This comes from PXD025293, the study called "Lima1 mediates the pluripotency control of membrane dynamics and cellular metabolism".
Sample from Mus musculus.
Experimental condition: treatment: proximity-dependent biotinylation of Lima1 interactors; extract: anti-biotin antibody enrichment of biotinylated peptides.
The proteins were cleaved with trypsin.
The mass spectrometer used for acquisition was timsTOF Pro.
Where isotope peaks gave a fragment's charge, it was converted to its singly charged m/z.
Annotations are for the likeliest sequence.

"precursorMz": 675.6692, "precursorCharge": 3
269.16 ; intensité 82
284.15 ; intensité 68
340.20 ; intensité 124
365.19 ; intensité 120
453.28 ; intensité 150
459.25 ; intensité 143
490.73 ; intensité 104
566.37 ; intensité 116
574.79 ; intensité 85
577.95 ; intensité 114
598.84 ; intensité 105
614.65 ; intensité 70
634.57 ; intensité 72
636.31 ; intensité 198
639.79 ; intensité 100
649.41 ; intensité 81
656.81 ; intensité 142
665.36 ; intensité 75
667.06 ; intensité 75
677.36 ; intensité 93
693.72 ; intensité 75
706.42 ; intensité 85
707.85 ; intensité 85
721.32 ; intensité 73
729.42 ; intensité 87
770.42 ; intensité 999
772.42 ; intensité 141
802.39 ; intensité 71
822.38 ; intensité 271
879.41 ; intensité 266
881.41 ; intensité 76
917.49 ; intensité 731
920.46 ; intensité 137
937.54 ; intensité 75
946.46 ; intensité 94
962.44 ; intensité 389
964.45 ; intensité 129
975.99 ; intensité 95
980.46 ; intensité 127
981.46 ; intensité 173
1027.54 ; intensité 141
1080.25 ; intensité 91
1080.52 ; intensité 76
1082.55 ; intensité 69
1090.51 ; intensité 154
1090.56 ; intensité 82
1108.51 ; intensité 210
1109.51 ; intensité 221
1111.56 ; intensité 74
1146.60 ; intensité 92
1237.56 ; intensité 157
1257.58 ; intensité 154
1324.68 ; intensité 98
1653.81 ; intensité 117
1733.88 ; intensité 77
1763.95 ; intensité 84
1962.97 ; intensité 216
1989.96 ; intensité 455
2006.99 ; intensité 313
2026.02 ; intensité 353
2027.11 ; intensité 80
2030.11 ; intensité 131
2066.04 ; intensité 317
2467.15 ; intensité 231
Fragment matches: 269.16 (y2) | 340.20 (y3) | 453.28 (y4) | 566.37 (y5) | 770.42 (y7) | 917.49 (y8) | 459.25 (y8++) | 1146.60 (y10) | 365.19 (b3) | 636.31 (b6) | 822.38 (b7) | 879.41 (b8) | 980.46 (b9) | 490.73 (b9++) | 1108.51 (b10) | 656.81 (b12++) | 649.41 (y6-CH4SO) | 706.42 (y7-CH4SO) | 1733.88 (y16-CH4SO) | 962.44 (b9-H2O) | 1090.51 (b10-H2O) | 1237.56 (b11-H2O) | 721.32 (b13-H2O++) | 1080.52 (a10) | 1109.51 (b10 13C)
Proposed sequence: LNHVGDWGTQFGM(+15.99)LIAHL (99%)
Modifications: oxidation on M13 | Elemental formula: C92H137N25O25S | Mass error: -4.0 ppm | Explained intensity: 50% | Protein match: Arginine--tRNA ligase, cytoplasmic (Rars1, Q9D0I9) | Location: 235-252 | Organism: Mus musculus | Observed mass: 2023.986 Da | Termini: one end was not made by the enzyme | Stretches of unproven order: L1-H3, V4-D6, H17-L18